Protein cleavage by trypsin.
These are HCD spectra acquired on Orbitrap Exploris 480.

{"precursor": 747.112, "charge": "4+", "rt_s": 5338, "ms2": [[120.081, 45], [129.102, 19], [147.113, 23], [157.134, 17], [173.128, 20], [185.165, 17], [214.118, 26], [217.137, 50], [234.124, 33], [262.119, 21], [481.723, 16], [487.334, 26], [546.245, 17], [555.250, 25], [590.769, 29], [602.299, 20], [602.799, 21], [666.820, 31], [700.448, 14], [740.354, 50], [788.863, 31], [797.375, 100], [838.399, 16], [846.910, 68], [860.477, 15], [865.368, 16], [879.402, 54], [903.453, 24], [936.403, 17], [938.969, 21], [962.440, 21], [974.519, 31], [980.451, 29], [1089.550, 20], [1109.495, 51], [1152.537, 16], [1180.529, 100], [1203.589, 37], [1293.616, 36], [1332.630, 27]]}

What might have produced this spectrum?
MLSREFDTEALVNFENDNC[Carbamidomethyl]NVRIAK, probability 99%

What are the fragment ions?
1180.53 = b10; 797.38 = y13++; 846.91 = y14++; 879.40 = b7; 1109.50 = b9; 217.14 = a2; 740.35 = y12++; 120.08 = Imm-F; 1203.59 = y10; 1293.62 = b11; 234.12 = int. NF-CO; 666.82 = y11++; 974.52 = y8; 788.86 = y13-NH3++; 980.45 = b8; 590.77 = b10++; 1332.63 = y11; 487.33 = y4; 214.12 = int. VN; 555.25 = b9++; 903.45 = y15++; 147.11 = y1; 962.44 = b8-H2O; 602.80 = y10++ M+1; 938.97 = y16++; 262.12 = int. NF; 602.30 = y10++; 1089.55 = y9; 129.10 = y1-H2O; 546.25 = b9-H2O++; 838.40 = y14-NH3++; 481.72 = b8-H2O++; 1152.54 = a10; 860.48 = y7; 700.45 = y6

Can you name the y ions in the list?
y1, y4, y6, y7, y8, y9, y10, y11, y12, y13, y14, y15 and y16.